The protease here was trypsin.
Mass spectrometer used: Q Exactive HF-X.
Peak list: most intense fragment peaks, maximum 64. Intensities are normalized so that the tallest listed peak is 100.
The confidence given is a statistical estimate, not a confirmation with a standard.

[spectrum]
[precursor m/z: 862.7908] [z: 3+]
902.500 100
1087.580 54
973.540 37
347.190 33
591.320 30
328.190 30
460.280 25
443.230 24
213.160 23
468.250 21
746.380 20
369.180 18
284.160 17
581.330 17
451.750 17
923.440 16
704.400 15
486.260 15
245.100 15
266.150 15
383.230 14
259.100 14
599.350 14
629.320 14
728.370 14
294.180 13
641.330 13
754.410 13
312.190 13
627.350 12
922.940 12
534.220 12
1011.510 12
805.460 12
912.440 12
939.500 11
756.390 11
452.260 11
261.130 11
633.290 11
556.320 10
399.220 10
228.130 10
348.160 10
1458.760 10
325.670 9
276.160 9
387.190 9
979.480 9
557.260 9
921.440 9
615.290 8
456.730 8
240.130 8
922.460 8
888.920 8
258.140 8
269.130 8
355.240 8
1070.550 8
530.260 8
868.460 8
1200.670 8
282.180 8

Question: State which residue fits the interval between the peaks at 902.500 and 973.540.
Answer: Between the peaks lies a gap of 71.040, matching alanine (A), for which the residue mass is 71.037.

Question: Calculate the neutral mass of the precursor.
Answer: 2585.351 Da, found by subtracting 1.00728 from the m/z and multiplying the difference by 3.

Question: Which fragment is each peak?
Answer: y2 276.16, y3 347.19, y4 460.28, y5 591.32, y6 704.40, y7 805.46, y8 902.50, y8^2 451.75, y9 973.54, y10 1087.58, y11 1200.67, y14 1458.76, b2 213.16, b3 328.19, b4 399.22, b5 486.26, b6 599.35, b7 746.38, y2-H2O 258.14, y10-NH3 1070.55, b5-H2O 468.25, b6-H2O 581.33, b7-H2O 728.37, b9-H2O 912.44, b10-H2O 1011.51, PSV-H2O internal 266.15, PSV internal 284.16, PTI-H2O internal 294.18, PTI internal 312.19, SIM[+15.9949] internal 348.16, PSVV internal 383.23, IDAS internal 387.19, PTIM internal 443.23, PTIMI internal 556.32

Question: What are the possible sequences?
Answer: VIDASIM[+15.9949]PSVVSGNLNAPTIMIAEK
Est. probability: 0.99
Lower-ranked matches: none found

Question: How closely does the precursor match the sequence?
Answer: Calculation gives m/z 862.7888, hence an error of +2.4 ppm.

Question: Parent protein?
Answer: Choline dehydrogenase, mitochondrial (Chdh, Q6UPE0), residues 547 to 571; the same sequence is also encoded elsewhere (other genes: 1).